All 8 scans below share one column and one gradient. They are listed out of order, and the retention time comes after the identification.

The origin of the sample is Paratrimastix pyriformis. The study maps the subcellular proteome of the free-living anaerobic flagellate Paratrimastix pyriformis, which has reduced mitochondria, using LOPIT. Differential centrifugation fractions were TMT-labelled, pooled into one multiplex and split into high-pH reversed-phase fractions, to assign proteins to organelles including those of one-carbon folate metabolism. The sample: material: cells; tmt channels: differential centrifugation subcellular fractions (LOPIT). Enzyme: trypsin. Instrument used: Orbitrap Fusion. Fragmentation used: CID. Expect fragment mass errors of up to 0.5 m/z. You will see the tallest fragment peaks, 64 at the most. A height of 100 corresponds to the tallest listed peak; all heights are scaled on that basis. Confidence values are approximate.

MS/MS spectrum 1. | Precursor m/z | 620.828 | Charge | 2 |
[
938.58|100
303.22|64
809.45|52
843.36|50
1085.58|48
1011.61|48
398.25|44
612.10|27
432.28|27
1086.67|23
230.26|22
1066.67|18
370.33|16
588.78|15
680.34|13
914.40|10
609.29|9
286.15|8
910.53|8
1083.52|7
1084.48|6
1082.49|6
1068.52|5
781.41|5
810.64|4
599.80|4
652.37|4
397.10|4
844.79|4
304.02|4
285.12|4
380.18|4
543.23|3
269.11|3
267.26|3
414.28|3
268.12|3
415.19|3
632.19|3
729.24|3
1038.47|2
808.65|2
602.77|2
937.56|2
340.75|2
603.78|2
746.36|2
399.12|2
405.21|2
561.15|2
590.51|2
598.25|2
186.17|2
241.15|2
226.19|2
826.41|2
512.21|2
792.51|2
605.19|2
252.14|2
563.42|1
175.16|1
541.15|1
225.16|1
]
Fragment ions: 175.16 [y_1 +R], 303.22 [y_2 +Q], 432.28 [y_3 +E], 632.19 [y_5 +AE], 843.36 [y_7 +PN], 914.40 [y_8 +A], 398.25 [b_2 +(+229.16)-PA], 609.29 [b_4 +PN], 680.34 [b_5 +A], 809.45 [b_6 +E], 938.58 [b_7 +E], 1066.67 [b_8 +Q], 285.12 [y_2-H2O], 286.15 [y_2-NH3], 414.28 [y_3-H2O], 543.23 [y_4-H2O], 729.24 [y_6-NH3], 380.18 [b_2-H2O], 370.33 [a_2], 652.37 [a_5], 781.41 [a_6], 910.53 [a_7], 1038.47 [a_8], 612.10 [p-H2O²⁺], 399.12 [b_2 iso1], 810.64 [b_6 iso1]
Candidate sequences: {"(+229.16)-PAPNAEEQR": "almost certain"}
Recorded at 36.8 min

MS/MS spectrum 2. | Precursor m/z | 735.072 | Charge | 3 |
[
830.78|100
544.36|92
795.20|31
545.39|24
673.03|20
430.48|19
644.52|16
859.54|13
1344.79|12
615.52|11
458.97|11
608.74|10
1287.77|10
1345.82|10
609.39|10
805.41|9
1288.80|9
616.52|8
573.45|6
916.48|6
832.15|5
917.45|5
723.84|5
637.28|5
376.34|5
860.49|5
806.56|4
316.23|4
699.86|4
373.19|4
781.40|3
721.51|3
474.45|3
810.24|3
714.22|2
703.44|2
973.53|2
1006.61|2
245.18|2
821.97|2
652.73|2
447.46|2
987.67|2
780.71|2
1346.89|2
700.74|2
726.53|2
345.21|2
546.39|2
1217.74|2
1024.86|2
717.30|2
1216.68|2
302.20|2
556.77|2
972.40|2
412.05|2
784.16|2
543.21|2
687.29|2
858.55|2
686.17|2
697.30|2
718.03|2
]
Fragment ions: 376.34 [y_1 +K(+229.16)], 447.46 [y_2 +A], 544.36 [y_3 +P], 615.52 [y_4 +A], 859.54 [y_6 +PF], 430.48 [y_6²⁺], 916.48 [y_7 +G], 458.97 [y_7²⁺], 987.67 [y_8 +A], 699.86 [y_12²⁺], 474.45 [b_2 +(+229.16)-LM], 637.28 [b_3 +Y], 805.41 [b_5 +PA], 573.45 [b_8²⁺ +PQD], 1216.68 [b_9 +A], 608.74 [b_9²⁺], 1287.77 [b_10 +A], 644.52 [b_10²⁺], 1344.79 [b_11 +G], 673.03 [b_11²⁺], 721.51 [b_12²⁺ +P], 795.20 [b_13²⁺ +F], 830.78 [b_14²⁺ +A], 726.53 [y_13-H2O²⁺], 545.39 [y_3 iso1], 806.56 [b_5 iso1], 860.49 [y_6 iso1], 1288.80 [b_10 iso1], 1345.82 [b_11 iso1]
Candidate sequences: {"(+229.16)-LMYPAPQDAAGPFAPAK(+229.16)": "almost certain"}
Recorded at 123.1 min

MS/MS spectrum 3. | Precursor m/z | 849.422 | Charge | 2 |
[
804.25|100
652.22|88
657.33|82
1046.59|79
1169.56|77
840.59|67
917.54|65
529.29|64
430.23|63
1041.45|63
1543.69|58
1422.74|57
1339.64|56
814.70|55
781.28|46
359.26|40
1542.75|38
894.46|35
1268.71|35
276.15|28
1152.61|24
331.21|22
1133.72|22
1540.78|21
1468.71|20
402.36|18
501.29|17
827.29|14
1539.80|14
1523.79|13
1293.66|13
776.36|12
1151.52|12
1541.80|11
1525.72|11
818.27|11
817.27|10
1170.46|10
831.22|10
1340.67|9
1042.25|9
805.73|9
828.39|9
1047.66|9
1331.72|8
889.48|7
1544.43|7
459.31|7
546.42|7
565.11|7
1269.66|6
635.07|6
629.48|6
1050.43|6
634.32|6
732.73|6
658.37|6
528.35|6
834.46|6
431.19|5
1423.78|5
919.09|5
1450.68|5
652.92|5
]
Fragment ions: 276.15 [y_2 +TR], 565.11 [y_4 +C(+57.02)E], 652.22 [y_5 +S], 781.28 [y_6 +E], 894.46 [y_7 +I], 1041.45 [y_8 +F], 1169.56 [y_9 +Q], 1268.71 [y_10 +V], 1339.64 [y_11 +A], 359.26 [b_1 +(+229.16)-E], 430.23 [b_2 +A], 529.29 [b_3 +V], 657.33 [b_4 +Q], 917.54 [b_6 +FI], 1046.59 [b_7 +E], 1133.72 [b_8 +S], 1293.66 [b_9 +C(+57.02)], 1422.74 [b_10 +E], 1523.79 [b_11 +T], 634.32 [y_5-H2O], 1151.52 [y_9-H2O], 331.21 [a_1], 402.36 [a_2], 501.29 [a_3], 629.48 [a_4], 776.36 [a_5], 889.48 [a_6], 840.59 [p-H2O²⁺], 431.19 [b_2 iso1], 658.37 [b_4 iso1], 1042.25 [y_8 iso1], 1047.66 [b_7 iso1], 1170.46 [y_9 iso1], 1269.66 [y_10 iso1], 1340.67 [y_11 iso1], 1423.78 [b_10 iso1]
Candidate sequences: {"(+229.16)-EAVQFIESC(+57.02)ETR": "almost certain"}
Recorded at 92.3 min

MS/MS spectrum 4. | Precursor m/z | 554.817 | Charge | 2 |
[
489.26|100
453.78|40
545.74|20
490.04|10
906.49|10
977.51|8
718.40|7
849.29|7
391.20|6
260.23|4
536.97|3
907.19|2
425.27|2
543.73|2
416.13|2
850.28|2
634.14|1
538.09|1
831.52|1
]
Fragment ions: 260.23 [y_3 +GAL], 391.20 [y_4 +M], 718.40 [b_4], 849.29 [b_5 +M], 906.49 [b_6 +G], 977.51 [b_7 +A], 831.52 [b_5-H2O], 545.74 [p-H2O²⁺], 850.28 [b_5 iso1]
Candidate sequences: {"(+229.16)-LFEVMGAL": "almost certain"}
Recorded at 168.5 min

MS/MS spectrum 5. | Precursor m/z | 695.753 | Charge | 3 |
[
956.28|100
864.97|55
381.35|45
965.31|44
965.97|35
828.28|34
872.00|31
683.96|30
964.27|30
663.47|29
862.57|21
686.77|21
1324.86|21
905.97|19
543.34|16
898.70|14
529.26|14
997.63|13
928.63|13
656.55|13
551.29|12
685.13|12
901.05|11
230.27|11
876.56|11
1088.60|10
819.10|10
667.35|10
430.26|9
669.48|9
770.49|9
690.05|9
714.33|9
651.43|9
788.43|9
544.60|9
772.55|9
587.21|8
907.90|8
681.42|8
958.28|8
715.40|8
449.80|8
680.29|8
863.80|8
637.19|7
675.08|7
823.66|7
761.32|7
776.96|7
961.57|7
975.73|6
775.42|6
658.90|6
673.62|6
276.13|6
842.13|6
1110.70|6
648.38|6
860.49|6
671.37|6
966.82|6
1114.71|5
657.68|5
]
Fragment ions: 381.35 [y_4²⁺], 876.56 [y_5 +D], 975.73 [y_6 +V], 1088.60 [y_7 +L], 828.28 [y_12²⁺], 872.00 [y_13²⁺ +S], 430.26 [b_2 +(+229.16)-IS], 543.34 [b_3 +L], 656.55 [b_4 +I], 770.49 [b_5 +N], 449.80 [b_6²⁺ +Q], 997.63 [b_7 +V], 1110.70 [b_8 +L], 1324.86 [b_10 +VD], 956.28 [b_13²⁺ +K(+229.16)ND], 898.70 [b_6 or b_12²⁺], 690.05 [p-H2O³⁺], 657.68 [b_4 iso1]
Candidate sequences: {"(+229.16)-ISLINQVLVDK(+229.16)NDR": "almost certain"}
Recorded at 118.8 min

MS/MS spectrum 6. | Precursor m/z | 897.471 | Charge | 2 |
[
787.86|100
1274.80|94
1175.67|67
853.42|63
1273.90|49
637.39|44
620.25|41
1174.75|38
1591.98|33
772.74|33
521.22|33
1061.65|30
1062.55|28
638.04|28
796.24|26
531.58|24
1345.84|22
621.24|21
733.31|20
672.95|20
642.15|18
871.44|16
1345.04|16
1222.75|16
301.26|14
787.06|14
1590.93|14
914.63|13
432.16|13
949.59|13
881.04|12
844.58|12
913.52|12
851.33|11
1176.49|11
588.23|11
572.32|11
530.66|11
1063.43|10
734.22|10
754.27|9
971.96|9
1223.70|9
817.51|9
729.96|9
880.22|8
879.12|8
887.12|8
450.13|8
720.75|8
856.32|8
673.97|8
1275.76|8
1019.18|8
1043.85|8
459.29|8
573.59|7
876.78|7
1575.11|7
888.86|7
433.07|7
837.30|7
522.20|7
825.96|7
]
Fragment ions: 450.13 [y_4], 521.22 [y_5 +A], 620.25 [y_6 +V], 733.31 [y_7 +I], 1222.75 [y_11], 301.26 [b_1 +(+229.16)-A], 459.29 [b_3 +GT], 572.32 [b_4 +I], 1061.65 [b_8], 1174.75 [b_9 +I], 1273.90 [b_10 +V], 1345.04 [b_11 +A], 432.16 [y_4-H2O], 1043.85 [b_8-H2O], 522.20 [y_5 iso1], 621.24 [y_6 iso1], 734.22 [y_7 iso1], 1223.70 [y_11 iso1]
Candidate sequences: {"(+229.16)-AGTIFDNIIVANDMA": "almost certain"}
Recorded at 165.2 min

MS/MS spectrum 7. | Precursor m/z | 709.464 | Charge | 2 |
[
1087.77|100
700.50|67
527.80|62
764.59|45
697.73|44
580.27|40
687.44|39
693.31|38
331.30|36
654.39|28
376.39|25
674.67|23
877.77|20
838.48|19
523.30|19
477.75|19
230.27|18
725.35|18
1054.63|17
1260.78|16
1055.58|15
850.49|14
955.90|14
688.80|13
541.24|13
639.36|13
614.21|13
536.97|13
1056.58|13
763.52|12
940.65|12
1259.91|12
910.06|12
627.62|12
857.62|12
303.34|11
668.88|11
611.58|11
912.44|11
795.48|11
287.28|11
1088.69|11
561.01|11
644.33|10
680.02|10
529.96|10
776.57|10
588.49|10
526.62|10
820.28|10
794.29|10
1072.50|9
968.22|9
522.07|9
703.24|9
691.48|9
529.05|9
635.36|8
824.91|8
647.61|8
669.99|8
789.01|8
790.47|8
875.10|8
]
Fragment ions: 376.39 [y_1 +K(+229.16)], 580.27 [y_3 +GF], 693.31 [y_4 +L], 764.59 [y_5 +A], 1087.77 [y_8 +PLI], 331.30 [b_1 +(+229.16)-T], 541.24 [b_3 +PL], 654.39 [b_4 +I], 725.35 [b_5 +A], 838.48 [b_6 +L], 303.34 [a_1], 523.30 [y_2 or b_3-H2O], 700.50 [p-H2O²⁺], 1088.69 [y_8 iso1]
Candidate sequences: {"(+229.16)-TPLIALGFK(+229.16)": "almost certain"}
Recorded at 130.0 min

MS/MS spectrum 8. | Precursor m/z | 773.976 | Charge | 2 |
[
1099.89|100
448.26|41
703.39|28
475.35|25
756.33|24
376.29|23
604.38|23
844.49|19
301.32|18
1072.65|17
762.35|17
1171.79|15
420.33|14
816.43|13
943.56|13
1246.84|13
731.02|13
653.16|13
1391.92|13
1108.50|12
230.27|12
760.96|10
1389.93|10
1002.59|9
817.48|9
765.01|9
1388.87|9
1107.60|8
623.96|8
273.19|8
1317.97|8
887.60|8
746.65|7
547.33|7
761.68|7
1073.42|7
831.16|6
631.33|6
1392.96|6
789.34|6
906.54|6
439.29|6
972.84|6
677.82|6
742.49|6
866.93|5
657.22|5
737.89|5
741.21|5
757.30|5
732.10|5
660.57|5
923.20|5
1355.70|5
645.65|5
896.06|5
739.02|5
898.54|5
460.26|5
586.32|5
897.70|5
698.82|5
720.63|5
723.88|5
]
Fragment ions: 376.29 [y_1 +K(+229.16)], 475.35 [y_2 +V], 604.38 [y_3 +E], 703.39 [y_4 +V], 1002.59 [y_6 +WL], 1099.89 [y_7 +P], 1246.84 [y_8 +F], 623.96 [y_8²⁺], 301.32 [b_1 +(+229.16)-A], 448.26 [b_2 +F], 844.49 [b_5 +PWL], 943.56 [b_6 +V], 1072.65 [b_7 +E], 1171.79 [b_8 +V], 586.32 [y_3-H2O], 273.19 [a_1], 420.33 [a_2], 816.43 [y_5 or a_5], 765.01 [p-H2O²⁺]
Candidate sequences: {"(+229.16)-AFPWLVEVK(+229.16)": "almost certain"}
Recorded at 140.1 min